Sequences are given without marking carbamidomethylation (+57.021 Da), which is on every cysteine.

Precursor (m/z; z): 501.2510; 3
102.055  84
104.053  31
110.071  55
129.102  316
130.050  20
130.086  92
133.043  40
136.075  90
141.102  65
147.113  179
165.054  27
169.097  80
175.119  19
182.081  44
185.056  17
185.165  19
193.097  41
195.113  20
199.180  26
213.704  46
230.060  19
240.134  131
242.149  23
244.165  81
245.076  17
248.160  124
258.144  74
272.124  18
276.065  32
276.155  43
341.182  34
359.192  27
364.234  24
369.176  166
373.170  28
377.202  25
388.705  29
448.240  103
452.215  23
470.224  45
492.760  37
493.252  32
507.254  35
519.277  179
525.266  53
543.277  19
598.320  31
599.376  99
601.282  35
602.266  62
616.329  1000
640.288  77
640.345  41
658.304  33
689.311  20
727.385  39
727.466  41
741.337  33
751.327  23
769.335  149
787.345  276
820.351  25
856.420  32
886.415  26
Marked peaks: {"147.113": "y_1 +K", "248.160": "y_2 +T", "377.202": "y_3 +E", "448.240": "y_4 +A", "519.277": "y_5 +A", "616.329": "y_6 +P", "543.277": "b_5", "658.304": "b_6 +D", "787.345": "b_7 +E", "886.415": "b_8 +V", "129.102": "y_1-H2O", "130.086": "y_1-NH3", "359.192": "y_3-H2O", "598.320": "y_6-H2O", "525.266": "b_5-H2O", "640.288": "b_6-H2O", "769.335": "b_7-H2O", "102.055": "a_1", "258.144": "a_3", "141.102": "PA-CO internal", "169.097": "PA internal", "240.134": "PAA internal", "245.076": "ED internal", "272.124": "AAE internal", "369.176": "PAAE internal", "373.170": "KED internal", "470.224": "PAAET internal"}
Proposed sequence: EGVKEDEVPAAETK (confidence 99%)
Share of listed intensity explained: 72%
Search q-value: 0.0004
Neutral mass: 1500.731 Da
Stretches of unproven order: E1-E5

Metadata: The analysed material came from Xenopus laevis. Stage NF60 calvaria cleaned with collagenase/trypsin and dried, chondroitinase-treated, then extracted sequentially with 4 M guanidine (E1) and 0.5 M EDTA (E2). SP3 cleanup and trypsin digestion, reversed-phase nanoLC on UltiMate 3000 with Q Exactive HF-X, HCD. Sample conditions: material: calvaria bone (frontoparietal); time: stage NF60 (metamorphic tadpole). Digest: trypsin. Measured on Q Exactive HF-X. Note that fragments of known charge are reported as if singly charged.